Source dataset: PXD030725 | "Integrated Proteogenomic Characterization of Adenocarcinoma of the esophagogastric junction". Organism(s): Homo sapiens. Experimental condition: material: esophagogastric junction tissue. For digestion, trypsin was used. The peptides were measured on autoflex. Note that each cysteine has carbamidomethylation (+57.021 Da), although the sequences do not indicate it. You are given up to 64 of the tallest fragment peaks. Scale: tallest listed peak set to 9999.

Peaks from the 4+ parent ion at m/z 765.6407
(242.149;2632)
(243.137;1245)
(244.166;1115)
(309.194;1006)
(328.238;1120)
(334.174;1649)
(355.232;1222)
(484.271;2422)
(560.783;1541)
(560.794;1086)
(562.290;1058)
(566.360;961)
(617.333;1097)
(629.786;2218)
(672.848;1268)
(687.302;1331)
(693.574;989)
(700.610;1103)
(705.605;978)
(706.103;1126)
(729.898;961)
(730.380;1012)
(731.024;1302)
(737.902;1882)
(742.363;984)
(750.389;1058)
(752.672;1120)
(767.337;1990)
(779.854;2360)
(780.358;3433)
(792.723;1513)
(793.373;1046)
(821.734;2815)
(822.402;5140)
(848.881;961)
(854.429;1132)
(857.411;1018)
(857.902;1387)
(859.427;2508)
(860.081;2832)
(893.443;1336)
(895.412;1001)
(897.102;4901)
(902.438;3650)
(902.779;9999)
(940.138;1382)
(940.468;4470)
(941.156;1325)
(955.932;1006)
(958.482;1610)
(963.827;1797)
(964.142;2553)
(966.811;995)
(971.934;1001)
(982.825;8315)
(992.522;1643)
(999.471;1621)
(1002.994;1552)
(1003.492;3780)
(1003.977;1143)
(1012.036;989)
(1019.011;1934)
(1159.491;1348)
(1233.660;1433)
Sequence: IGALELSANHNILQIVDVCHDVEKDEK
Probability correct: 0.99
Chemical formula: C131H215N37O45S | Error: -1.8 ppm | Matched intensity: 49% | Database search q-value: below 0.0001 | Source protein: Probable ATP-dependent RNA helicase DDX5 (DDX5, P17844) | Organism: Homo sapiens | Neutral mass: 3058.534 Da | Order not shown by the fragments: A8-N9, H10-N11, I15-V16, H20-K27
Annotation: 242.149 [b3], 355.232 [b4], 484.271 [b5], 560.794 [b11^2+], 617.333 [b12^2+], 629.786 [y10^2+], 687.302 [y11^2+], 731.024 [y18^3+], 737.902 [b14^2+], 792.723 [y20^3+], 793.373 [y13^2+], 821.734 [y21^3+], 848.881 [y14-NH3^2+], 857.411 [y14^2+], 859.427 [y22^3+], 902.438 [y23^3+], 902.779 [y23^3+ 13C], 940.138 [y24^3+], 940.468 [y24^3+ 13C], 963.827 [y25^3+], 982.825 [y26^3+], 999.471 [y8], 1019.011 [y17-NH3^2+], 1159.491 [y9], 1233.660 [b12]